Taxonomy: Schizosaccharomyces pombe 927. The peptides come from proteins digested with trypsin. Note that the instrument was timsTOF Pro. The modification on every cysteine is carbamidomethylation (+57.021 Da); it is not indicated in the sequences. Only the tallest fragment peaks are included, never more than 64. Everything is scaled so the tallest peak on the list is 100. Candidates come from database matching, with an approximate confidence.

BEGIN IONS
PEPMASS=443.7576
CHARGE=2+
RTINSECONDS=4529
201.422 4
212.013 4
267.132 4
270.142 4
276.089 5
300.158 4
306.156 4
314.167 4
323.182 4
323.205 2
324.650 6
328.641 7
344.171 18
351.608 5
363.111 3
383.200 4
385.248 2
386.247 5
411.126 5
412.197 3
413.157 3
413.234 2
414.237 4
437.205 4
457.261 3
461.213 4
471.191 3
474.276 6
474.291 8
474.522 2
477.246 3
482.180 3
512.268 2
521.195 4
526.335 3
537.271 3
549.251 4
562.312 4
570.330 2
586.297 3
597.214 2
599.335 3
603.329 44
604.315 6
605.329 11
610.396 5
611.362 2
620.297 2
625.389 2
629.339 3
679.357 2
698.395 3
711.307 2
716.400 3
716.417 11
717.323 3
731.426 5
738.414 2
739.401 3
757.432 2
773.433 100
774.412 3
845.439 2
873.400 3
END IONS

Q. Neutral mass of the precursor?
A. 885.501 Da, found by subtracting 1.00728 from the m/z and multiplying the difference by 2.

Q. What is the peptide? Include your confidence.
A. LGIELWR
Estimated probability: 95%

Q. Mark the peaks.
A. 300.16: internal GIE; 344.17: y2-NH3; 385.25: a4; 413.23: b4; 457.26: y3-NH3; 474.28: y3; 586.30: y4-NH3; 603.33: y4; 698.40: y5-H2O; 716.42: y5; 773.43: y6

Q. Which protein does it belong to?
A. Mitochondrial distribution and morphology protein 10 (mdm10, O13814), residues 296 to 302.

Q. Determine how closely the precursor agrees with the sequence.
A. The theoretical m/z is 443.7609, which gives an error of -7.4 ppm.

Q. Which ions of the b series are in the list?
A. b4.